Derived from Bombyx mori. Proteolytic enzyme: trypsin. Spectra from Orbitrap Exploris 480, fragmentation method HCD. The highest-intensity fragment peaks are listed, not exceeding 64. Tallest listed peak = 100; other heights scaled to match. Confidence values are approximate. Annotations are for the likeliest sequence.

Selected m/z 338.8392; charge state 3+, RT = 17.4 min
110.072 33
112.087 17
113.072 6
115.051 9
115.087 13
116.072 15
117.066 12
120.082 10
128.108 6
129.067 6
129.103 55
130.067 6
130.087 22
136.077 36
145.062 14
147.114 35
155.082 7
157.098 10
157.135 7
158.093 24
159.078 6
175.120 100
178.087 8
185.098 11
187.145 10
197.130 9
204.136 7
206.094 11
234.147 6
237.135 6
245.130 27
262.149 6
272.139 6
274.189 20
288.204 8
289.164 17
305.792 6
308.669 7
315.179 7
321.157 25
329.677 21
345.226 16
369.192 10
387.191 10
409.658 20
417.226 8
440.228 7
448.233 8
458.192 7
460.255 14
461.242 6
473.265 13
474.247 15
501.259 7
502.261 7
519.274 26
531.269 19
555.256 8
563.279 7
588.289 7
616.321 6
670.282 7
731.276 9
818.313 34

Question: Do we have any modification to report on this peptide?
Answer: No, nothing to report.

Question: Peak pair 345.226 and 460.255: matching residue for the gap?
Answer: The spacing comes out at 115.029. That corresponds to aspartate (D), residue mass 115.027.

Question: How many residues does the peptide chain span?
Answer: 9 amino acid residues.

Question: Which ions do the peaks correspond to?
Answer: 175.120 y1, 274.189 y2, 345.226 y3, 460.255 y4, 369.192 b3, 185.098 b3^2, 440.228 b4, 555.256 b5, 670.282 b6, 158.093 y1-NH3, 237.135 b2-NH3, 112.087 imm. R-NH3

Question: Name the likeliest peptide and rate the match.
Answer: PRDADDAVR (0.99)